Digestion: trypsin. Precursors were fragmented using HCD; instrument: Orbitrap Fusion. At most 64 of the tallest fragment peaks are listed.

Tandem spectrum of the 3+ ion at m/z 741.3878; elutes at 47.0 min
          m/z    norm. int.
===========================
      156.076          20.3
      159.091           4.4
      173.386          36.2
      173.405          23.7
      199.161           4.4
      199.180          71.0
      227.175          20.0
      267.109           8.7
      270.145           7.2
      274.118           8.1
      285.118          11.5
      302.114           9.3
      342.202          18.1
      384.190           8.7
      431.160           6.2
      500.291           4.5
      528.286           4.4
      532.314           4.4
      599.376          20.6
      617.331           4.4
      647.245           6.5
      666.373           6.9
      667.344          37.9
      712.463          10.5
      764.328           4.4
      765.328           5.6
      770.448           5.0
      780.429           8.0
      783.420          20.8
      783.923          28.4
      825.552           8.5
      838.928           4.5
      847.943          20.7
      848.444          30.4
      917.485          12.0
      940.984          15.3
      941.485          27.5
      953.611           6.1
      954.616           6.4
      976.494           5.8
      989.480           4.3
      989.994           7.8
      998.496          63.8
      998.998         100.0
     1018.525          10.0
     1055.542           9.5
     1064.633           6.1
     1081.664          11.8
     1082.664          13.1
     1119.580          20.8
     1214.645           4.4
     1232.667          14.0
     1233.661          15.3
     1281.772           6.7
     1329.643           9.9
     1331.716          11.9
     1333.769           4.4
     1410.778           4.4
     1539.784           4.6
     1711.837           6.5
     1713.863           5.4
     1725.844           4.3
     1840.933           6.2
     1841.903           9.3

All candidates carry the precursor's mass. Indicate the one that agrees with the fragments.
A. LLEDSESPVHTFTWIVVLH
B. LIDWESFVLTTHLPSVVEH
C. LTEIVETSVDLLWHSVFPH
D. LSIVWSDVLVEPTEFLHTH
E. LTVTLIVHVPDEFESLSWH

B, peptide LIDWESFVLTTHLPSVVEH. Ion types: b and y; matched: 3 for A, 18 for B, 1 for C, 1 for D and 1 for E.

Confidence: high
Fragment annotation:
m/z 156.08: y1
m/z 159.09: imm(W)
m/z 199.18: a2
m/z 227.18: b2
m/z 267.11: y2-H2O
m/z 274.12: int(DW-CO)
m/z 285.12: y2
m/z 302.11: int(DW)
m/z 342.20: b3
m/z 384.19: y3
m/z 431.16: int(DWE)
m/z 500.29: a4
m/z 528.29: b4
m/z 666.37: y12^2
m/z 667.34: y6
m/z 780.43: y7
m/z 783.42: y14^2
m/z 783.92: y14^2 13C
m/z 838.93: y15-H2O^2
m/z 847.94: y15^2
m/z 848.44: y15^2 13C
m/z 917.49: y8
m/z 940.98: y16^2
m/z 941.49: y16^2 13C
m/z 989.48: y17-H2O^2
m/z 998.50: y17^2
m/z 999.00: y17^2 13C
m/z 1018.53: y9
m/z 1119.58: y10
m/z 1214.65: y11-H2O
m/z 1232.67: y11
m/z 1233.66: y11 13C
m/z 1331.72: y12